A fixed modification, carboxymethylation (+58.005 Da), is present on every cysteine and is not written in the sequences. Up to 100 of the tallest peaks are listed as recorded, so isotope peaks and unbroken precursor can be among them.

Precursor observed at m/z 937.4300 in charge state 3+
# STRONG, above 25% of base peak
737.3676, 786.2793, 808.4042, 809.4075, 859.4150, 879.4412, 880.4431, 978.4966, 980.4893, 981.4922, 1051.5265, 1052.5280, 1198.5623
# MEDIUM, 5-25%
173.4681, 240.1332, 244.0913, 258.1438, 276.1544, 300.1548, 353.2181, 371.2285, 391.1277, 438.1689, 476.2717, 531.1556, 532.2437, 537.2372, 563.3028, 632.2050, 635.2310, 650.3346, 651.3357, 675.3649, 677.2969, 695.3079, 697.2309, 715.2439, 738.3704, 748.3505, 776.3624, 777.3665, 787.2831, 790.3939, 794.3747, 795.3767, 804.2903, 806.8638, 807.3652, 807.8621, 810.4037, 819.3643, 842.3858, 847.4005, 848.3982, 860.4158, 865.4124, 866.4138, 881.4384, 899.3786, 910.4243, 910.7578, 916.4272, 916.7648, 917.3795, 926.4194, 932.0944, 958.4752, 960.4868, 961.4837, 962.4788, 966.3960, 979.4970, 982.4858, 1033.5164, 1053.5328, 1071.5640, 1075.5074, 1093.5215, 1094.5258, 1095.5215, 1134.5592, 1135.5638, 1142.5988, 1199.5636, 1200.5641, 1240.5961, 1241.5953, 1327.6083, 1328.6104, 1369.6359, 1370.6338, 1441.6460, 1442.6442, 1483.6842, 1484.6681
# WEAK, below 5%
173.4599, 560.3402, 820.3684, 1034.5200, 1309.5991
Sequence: EKLCYVALDFENEM(+15.99)ATAASSSSLEK
How sure: very high
Modified residues: oxidation on M14; Theoretical neutral mass: 2809.2674 Da; Explained intensity: 74%; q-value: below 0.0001
Peak labels: b2-H2O (240.1332) | int(EN) (244.0913) | b2 (258.1438) | y2 (276.1544) | int(ALD) (300.1548) | b3-H2O (353.2181) | b3 (371.2285) | int(NEM(+15.99)) (391.1277) | int(LCY) (438.1689) | y4 (476.2717) | b4 (532.2437) | int(LCYV) (537.2372) | y5 (563.3028) | y6 (650.3346) | y6 isotope (651.3357) | b5-H2O (677.2969) | b5 (695.3079) | y7 (737.3676) | y7 isotope (738.3704) | b6-H2O (776.3624) | b6-H2O isotope (777.3665) | y8-H2O (790.3939) | b6 (794.3747) | b6 isotope (795.3767) | b13++ (806.8638) | b13++ isotope (807.3652) | b13++ 2nd isotope (807.8621) | y8 (808.4042) | y8 isotope (809.4075) | y8 2nd isotope (810.4037) | b7-H2O (847.4005) | b7-H2O isotope (848.3982) | b7 (865.4124) | b7 isotope (866.4138) | y9 (879.4412) | y9 isotope (880.4431) | b8-H2O (960.4868) | b8-H2O isotope (961.4837) | y10-H2O (962.4788) | b8 (978.4966) | b8 isotope (979.4970) | y10 (980.4893) | y10 isotope (981.4922) | y11-H2O (1033.5164) | y11-H2O isotope (1034.5200) | y11 (1051.5265) | y11 isotope (1052.5280) | y11 2nd isotope (1053.5328) | b9-H2O (1075.5074) | b9 (1093.5215) | b9 isotope (1094.5258) | b9 2nd isotope (1095.5215) | y12-CH4SO (1134.5592) | y12-CH4SO isotope (1135.5638) | y12 (1198.5623) | y12 isotope (1199.5636) | y12 2nd isotope (1200.5641) | b10 (1240.5961) | b10 isotope (1241.5953) | y13-H2O (1309.5991) | y13 (1327.6083) | y13 isotope (1328.6104) | b11 (1369.6359) | b11 isotope (1370.6338) | y14 (1441.6460) | y14 isotope (1442.6442) | b12 (1483.6842)

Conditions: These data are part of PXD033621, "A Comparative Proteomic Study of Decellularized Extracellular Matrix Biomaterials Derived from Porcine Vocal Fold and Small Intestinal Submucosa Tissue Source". The sample originates from Sus scrofa. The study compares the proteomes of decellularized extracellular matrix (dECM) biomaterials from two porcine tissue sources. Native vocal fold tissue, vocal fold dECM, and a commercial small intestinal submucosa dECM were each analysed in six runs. Sample conditions: material: vocal fold; treatment: native (not decellularized). Digestion enzyme: trypsin. Acquisition was done on Orbitrap Fusion.